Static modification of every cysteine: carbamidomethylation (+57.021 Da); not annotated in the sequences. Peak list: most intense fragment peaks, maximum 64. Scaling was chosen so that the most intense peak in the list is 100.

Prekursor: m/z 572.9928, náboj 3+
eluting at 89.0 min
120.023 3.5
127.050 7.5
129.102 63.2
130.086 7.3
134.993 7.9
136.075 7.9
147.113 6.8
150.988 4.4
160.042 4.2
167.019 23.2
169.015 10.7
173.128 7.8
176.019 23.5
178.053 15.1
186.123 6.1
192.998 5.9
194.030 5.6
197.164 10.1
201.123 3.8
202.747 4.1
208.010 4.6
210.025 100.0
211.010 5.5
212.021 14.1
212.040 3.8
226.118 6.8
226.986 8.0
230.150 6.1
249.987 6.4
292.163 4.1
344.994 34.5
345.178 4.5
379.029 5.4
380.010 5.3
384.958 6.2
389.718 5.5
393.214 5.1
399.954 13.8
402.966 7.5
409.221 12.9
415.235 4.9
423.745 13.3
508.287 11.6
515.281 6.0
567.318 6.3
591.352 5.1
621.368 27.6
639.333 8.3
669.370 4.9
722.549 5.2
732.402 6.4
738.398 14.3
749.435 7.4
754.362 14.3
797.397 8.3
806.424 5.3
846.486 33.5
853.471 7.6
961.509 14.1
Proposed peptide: KIDGLTKDPQLVFSR
Reliability: 0.99
Mods: none
Elemental formula: C77H129N21O23
Error: -0.3 ppm
Explained intensity: 24%
Stretches of unproven order: K1-I2, D3-K7, F13-R15
What each peak is: 409.221 [y3]; 508.287 [y4]; 621.368 [y5]; 749.435 [y6]; 846.486 [y7]; 423.745 [y7^2]; 961.509 [y8]; 738.398 [y13^2]; 732.402 [y6-NH3]; 415.235 [y7-NH3^2]; 853.471 [b8-H2O]; 567.318 [p-NH3^3]; 345.178 [TKD internal]

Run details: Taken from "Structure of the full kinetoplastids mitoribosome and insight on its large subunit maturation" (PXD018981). The study covers Leishmania tarentolae and Trypanosoma cruzi cruzi. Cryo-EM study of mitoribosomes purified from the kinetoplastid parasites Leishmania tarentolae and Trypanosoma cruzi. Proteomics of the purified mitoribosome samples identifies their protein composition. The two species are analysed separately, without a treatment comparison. Proteolytic enzyme: trypsin. Instrument = Q Exactive.